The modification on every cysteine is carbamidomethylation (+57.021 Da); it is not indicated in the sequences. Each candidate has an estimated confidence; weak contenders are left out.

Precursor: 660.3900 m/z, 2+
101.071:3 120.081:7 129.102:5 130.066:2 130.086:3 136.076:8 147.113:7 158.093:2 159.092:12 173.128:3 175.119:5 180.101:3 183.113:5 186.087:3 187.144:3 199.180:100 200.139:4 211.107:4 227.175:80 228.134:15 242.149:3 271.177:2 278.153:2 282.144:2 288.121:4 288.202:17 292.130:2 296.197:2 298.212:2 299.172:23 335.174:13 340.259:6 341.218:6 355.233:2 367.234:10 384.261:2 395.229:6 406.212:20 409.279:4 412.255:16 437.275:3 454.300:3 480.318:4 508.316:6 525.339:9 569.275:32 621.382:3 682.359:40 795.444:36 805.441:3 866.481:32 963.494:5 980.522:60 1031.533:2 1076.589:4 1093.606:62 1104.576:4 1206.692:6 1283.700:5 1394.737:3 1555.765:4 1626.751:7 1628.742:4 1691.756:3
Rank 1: LLLNALLYAGMK
Match confidence: 0.99
Modified residues: none; Chemical formula: C62H106N14O15S; Precursor mass error: -2.1 ppm; Bond coverage: 11 of 11; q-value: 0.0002; Measured neutral mass: 1318.765 Da; Order not fixed by the main ion series: none
Labelled peaks:
147.11  y1
278.15  y2
335.17  y3
406.21  y4
569.28  y5
682.36  y6
795.44  y7
866.48  y8
980.52  y9
1093.61  y10
1206.69  y11
227.18  b2
340.26  b3
454.30  b4
525.34  b5
129.10  y1-H2O
130.09  y1-NH3
963.49  y9-NH3
1076.59  y10-NH3
437.28  b4-NH3
508.32  b5-NH3
199.18  a2
158.09  int NA-CO
186.09  int NA
200.14  int LN-CO
228.13  int LN
292.13  int YAG
298.21  int ALL
299.17  int LNA
341.22  int LLN
412.26  int LLNA
136.08  immonium Y

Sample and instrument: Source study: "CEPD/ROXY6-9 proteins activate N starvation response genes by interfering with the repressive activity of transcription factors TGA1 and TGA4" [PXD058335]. The biological material was derived from Arabidopsis thaliana. Proximity labeling (TurboID) was used to identify proteins near the glutaredoxin-like protein ROXY9/CEPD in Arabidopsis roots, to understand how CEPDs activate nitrogen starvation response genes through TGA1/TGA4 transcription factors. Roots from UBQ10:HA2-TurboID-ROXY9 lines (cepd quadruple mutant background) and a UBQ10:HA2-TurboID control line, grown under full-nutrition or full-to-low nitrogen transfer regimes, were biotin-labeled in 4 independent experiments. Roots labeled with 150 µM biotin for 1 h; streptavidin bead enrichment of biotinylated proteins, SDS-PAGE in-gel trypsin digest, C18 StageTip cleanup; nanoLC-MS/MS on Q Exactive HF, DDA top10 HCD. Sample conditions: strain: Col-0; material: root; treatment: biotin 150 µM, 1 h; extract: streptavidin pull-down of biotinylated proteins. The sample was digested using trypsin. The data come from Q Exactive HF. Peaks come from MaxQuant's processed lists, in which most multiply charged fragments are given as 1+.